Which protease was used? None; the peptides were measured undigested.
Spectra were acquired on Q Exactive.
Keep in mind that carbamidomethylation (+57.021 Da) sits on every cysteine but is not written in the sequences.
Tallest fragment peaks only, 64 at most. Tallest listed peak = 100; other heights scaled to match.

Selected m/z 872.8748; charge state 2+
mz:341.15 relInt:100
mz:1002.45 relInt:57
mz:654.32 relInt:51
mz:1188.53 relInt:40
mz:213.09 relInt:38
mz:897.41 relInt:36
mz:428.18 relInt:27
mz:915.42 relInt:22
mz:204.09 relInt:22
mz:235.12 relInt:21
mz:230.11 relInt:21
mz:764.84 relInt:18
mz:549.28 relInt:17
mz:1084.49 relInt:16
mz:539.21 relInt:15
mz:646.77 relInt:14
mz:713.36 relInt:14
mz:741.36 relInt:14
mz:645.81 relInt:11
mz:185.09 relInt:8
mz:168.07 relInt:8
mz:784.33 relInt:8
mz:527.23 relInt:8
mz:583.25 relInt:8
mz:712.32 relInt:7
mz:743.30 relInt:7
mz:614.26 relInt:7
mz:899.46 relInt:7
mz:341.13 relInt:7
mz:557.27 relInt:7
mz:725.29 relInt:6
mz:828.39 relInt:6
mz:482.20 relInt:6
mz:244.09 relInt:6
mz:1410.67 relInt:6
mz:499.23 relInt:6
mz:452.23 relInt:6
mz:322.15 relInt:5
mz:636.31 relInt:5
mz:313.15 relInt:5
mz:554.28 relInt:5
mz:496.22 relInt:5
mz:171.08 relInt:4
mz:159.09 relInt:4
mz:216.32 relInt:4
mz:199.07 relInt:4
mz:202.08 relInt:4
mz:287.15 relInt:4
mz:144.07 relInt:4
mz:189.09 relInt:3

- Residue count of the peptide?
  A total of 16 residues.

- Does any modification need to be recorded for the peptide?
  No, none.

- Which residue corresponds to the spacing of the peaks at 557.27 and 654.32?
  Gap 97.05: proline (P), residue mass 97.05.

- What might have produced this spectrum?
  1) ESPDQWSSSSPHSNIS (99%)

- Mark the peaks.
  imm. W = 159.09, int. SP = 185.09, a2 = 189.09, b2-H2O = 199.07, int. SN = 202.08, int. PD = 213.09, int. PH = 235.12, int. DQ = 244.09, int. SPH = 322.15, int. PDQ = 341.15, int. SPDQ = 428.18, int. HSNI = 452.23, int. PDQW = 527.23, b5-H2O = 539.21, int. PHSNI = 549.28, y5 = 557.27, int. PDQWS = 614.26, y6-H2O = 636.31, y6 = 654.32, b6-H2O = 725.29, y7 = 741.36, b6 = 743.30, y14++ = 764.84, y8 = 828.39, y9-H2O = 897.41, y9 = 915.42, y10 = 1002.45, y11 = 1188.53

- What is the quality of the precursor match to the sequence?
  The error is +0.8 ppm, given a calculated m/z of 872.8741.

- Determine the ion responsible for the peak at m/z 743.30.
  Ion: b6. m/z: 743.30. Corresponds to the first 6 residues (ESPDQW), charge 1+.

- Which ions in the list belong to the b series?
  b6.

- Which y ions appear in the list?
  y5, y6, y7, y8, y9, y10, y11 and y14.